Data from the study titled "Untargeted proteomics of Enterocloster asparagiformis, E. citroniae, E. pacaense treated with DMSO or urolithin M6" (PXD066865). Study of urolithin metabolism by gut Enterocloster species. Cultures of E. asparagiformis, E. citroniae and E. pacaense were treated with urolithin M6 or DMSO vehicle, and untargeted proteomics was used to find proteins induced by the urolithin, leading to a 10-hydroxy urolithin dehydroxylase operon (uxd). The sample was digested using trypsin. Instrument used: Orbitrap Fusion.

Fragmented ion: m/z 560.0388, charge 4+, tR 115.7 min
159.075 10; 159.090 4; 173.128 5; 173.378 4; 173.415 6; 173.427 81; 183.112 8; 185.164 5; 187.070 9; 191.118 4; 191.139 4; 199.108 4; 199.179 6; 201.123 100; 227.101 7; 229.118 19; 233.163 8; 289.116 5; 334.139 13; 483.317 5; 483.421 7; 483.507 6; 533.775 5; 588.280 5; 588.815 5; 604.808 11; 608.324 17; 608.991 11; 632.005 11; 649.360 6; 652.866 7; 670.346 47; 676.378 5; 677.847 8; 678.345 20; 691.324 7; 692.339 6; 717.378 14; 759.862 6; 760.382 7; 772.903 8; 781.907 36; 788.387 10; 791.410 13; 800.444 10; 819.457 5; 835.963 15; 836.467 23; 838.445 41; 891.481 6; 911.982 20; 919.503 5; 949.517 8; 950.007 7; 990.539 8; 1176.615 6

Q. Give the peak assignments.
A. y6 = 676.378, y7 +D = 791.410, y8 +K = 919.503, y9 +A = 990.539, y10 +W = 1176.615, y10(2+) = 588.815, y11(2+) +K = 652.866, y12(2+) +E = 717.378, y13(2+) +E = 781.907, y14(2+) +L = 838.445, y15(2+) +F = 911.982, y15(3+) = 608.324, y16(3+) +A = 632.005, y17(3+) +D = 670.346, b2 +DL = 229.118, y13-18(2+) = 772.903, a2 = 201.123, int. DA-28 = 159.075, int. DA = 187.070, int. DAF = 334.139, imm. W = 159.090

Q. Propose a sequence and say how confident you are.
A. {"DLDAFLEEKWAKDESLTVK": "99%"}

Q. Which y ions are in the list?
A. y6, y7, y8, y9, y10, y11, y12, y13, y14, y15, y16 and y17.

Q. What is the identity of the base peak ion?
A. m/z 201.123 is due to a2, that is, the first 2 residues (DL), charge 1+, minus CO.

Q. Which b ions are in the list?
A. b2.

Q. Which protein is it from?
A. Elongation factor Ts (tsf, A0A3E2VHR4, Enterocloster citroniae), residues 109 to 127.